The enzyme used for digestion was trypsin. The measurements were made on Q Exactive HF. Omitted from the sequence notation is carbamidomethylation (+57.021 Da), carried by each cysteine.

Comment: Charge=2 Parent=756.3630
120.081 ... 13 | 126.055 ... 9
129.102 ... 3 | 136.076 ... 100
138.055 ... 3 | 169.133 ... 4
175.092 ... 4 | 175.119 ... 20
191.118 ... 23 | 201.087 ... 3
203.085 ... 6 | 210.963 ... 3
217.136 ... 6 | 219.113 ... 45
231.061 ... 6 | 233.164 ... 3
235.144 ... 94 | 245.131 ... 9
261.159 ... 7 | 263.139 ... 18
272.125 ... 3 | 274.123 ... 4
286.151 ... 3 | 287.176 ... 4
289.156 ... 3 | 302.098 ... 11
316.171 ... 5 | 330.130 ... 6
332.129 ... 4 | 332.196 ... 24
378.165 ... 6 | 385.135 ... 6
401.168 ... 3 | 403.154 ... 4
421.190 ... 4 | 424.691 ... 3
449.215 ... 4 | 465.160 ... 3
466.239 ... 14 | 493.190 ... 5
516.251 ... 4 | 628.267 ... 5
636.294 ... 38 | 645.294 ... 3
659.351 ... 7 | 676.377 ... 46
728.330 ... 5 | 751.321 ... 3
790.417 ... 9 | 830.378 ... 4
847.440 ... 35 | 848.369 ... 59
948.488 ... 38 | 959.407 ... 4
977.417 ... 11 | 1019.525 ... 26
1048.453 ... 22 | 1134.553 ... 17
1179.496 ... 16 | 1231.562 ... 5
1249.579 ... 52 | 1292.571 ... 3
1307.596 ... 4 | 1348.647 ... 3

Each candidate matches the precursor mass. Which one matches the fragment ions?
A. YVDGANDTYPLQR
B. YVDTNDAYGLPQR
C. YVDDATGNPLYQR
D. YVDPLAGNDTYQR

C fits best. The counts of b and y ions that match are 7 for A, 6 for B, 13 for C and 8 for D.

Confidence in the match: secure, 99%
Explained peaks: y1 (175.119) | y3 (466.239) | y5 (676.377) | y6 (790.417) | y7 (847.440) | y8 (948.488) | y9 (1019.525) | y10 (1134.553) | y11 (1249.579) | y12 (1348.647) | b2 (263.139) | b3 (378.165) | b4 (493.190) | y2-NH3 (286.151) | y3-NH3 (449.215) | y5-NH3 (659.351) | y11-H2O (1231.562) | b2-H2O (245.131) | a2 (235.144) | internal DD (231.061) | internal DDA (302.098) | internal VDD (330.130) | internal VDDA (401.168) | imm. Y (136.076)